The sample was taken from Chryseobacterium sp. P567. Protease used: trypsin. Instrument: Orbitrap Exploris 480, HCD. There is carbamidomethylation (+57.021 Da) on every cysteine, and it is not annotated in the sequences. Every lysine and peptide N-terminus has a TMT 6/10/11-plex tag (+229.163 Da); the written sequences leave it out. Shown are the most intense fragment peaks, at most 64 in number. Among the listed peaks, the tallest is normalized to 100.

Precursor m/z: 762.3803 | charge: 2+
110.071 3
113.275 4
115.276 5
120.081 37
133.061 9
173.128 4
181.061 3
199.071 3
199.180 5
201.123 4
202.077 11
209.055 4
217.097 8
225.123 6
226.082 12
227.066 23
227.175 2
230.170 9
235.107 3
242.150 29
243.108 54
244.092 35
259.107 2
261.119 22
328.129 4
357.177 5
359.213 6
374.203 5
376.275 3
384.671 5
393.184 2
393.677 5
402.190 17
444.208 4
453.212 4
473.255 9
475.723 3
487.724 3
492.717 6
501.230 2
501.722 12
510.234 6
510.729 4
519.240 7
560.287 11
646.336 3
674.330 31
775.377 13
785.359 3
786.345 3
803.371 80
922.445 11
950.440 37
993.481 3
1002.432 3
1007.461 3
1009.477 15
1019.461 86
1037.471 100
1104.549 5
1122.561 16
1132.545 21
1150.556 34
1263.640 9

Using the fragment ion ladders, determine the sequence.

Neutral precursor mass: 1522.746 Da, from m/z 762.3803 at charge 2+.

Take water plus a proton (19.018) as the start and read the y series from the C-terminus:
y1 133.061: +114.043 = N
y2 261.119: +128.058 = Q
y3 374.203: +113.084 = L/I
Difference between MH+ and the last y ion: 1149.55 = a gap (residues unknown)

b-ion ladder, read starting at the N-terminus, from a single proton (1.007):
b1 359.213: +358.206 = E with the terminal +229.16
b2 473.255: +114.042 = N
b3 560.287: +87.032 = S
b4 674.330: +114.043 = N
b5 803.371: +129.041 = E
b6 950.440: +147.069 = F
b7 1037.471: +87.031 = S
b8 1150.556: +113.085 = L/I
b9 1263.640: +113.084 = L/I
What remains between the final b ion and the whole peptide (MH+, less water)? 242.10 = a gap, perhaps N + Q

The matched sequence, ENSNEFSIIQN, has a theoretical mass of 1522.747 Da. The mass differences alone cannot distinguish L from I.

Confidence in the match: 99%
Identified fragments: imm F at 120.081; y1 at 133.061; int SI-CO at 173.128; int II-CO at 199.180; int SI at 201.123; int FS-H2O at 217.097; int II at 227.175; tag ion at 230.170; int FS at 235.107; int IQ at 242.150; y2-H2O at 243.108; y2-NH3 at 244.092; y2 at 261.119; y3-NH3 at 357.177; b1 at 359.213; y3 at 374.203; b2 at 473.255; b3 at 560.287; a4 at 646.336; b4 at 674.330; a5 at 775.377; b5-H2O at 785.359; b5-NH3 at 786.345; b5 at 803.371; a6 at 922.445; b6 at 950.440; a7 at 1009.477; b7-H2O at 1019.461; b7 at 1037.471; a8 at 1122.561; b8-H2O at 1132.545; b8 at 1150.556; b9 at 1263.640